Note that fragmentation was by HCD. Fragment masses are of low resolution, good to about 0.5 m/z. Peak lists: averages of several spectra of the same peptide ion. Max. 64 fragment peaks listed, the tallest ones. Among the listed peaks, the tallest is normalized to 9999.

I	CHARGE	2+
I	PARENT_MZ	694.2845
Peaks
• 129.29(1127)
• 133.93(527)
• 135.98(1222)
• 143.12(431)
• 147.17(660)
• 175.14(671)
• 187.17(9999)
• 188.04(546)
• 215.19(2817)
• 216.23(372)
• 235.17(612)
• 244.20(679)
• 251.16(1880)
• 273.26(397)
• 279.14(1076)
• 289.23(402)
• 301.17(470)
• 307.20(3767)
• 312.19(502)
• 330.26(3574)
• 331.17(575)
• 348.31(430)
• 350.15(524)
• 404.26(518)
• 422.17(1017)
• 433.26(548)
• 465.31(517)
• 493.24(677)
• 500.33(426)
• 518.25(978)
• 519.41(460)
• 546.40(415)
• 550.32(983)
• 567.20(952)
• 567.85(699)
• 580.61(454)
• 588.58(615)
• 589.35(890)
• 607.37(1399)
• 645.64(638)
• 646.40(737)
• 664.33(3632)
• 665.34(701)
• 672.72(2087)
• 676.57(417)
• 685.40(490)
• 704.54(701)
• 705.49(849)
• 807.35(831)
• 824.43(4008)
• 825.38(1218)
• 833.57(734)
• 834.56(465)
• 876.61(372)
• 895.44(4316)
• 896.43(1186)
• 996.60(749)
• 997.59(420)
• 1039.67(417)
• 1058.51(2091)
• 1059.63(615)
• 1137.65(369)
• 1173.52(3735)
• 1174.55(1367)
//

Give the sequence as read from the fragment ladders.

For precursor m/z 694.2845 and charge 2+: neutral mass 1386.554 Da.

The y-ion series, read from the C-terminus, with a start of 19.018 (water plus a proton):
y1 147.17: +128.15 = K/Q
y 307.20: +160.03 = a gap (could be C + G, in either order)
y 422.17: +114.97 = D
y 550.32: +128.15 = a gap (could be K/Q, or A + G, in either order)
y 607.37: +57.05 = G
y 664.33: +56.96 = G
y 824.43: +160.10 = a gap (could be C + G, in either order)
y 895.44: +71.01 = A
y 1058.51: +163.07 = Y
y 1173.52: +115.01 = D
Spacing between the final y ion and MH+: 214.04 = a gap (could be D + V, or L/I + T, in either order)

Reading the b ions from the N-terminus, with a proton (1.007) as the start:
b2 215.19: +214.18 = a gap (could be D + V, or L/I + T, in either order)
b3 330.26: +115.07 = D

So far the sequence reads <gap 214.18>DYA<gap 160.10>GG<gap 128.15>D<gap 160.03>(K/Q), with masses in place of the unread parts.

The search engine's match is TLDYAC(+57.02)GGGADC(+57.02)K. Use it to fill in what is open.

214.18: TL, 214.132 by calculation
160.10: C(+57.02), 160.031 by calculation
128.15: GA, 128.059 by calculation
160.03: C(+57.02), 160.031 by calculation
The whole peptide comes to 1386.554 Da, against 1386.554 measured.

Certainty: 99%
Fragment matches:
129.29: y1-H2O
135.98: immonium Y
147.17: y1
187.17: a2
215.19: b2
289.23: y2-H2O
307.20: y2
312.19: b3-H2O
330.26: b3
404.26: y3-H2O
422.17: y3
465.31: a4
546.40: b5-H2O
550.32: y5
589.35: y6-H2O
607.37: y6
646.40: y7-H2O
664.33: y7
665.34: y7 iso1
685.40: prec-H2O++
807.35: y8-NH3
824.43: y8
825.38: y8 iso1
895.44: y9
896.43: y9 iso1
1058.51: y10
1059.63: y10 iso1
1173.52: y11
1174.55: y11 iso1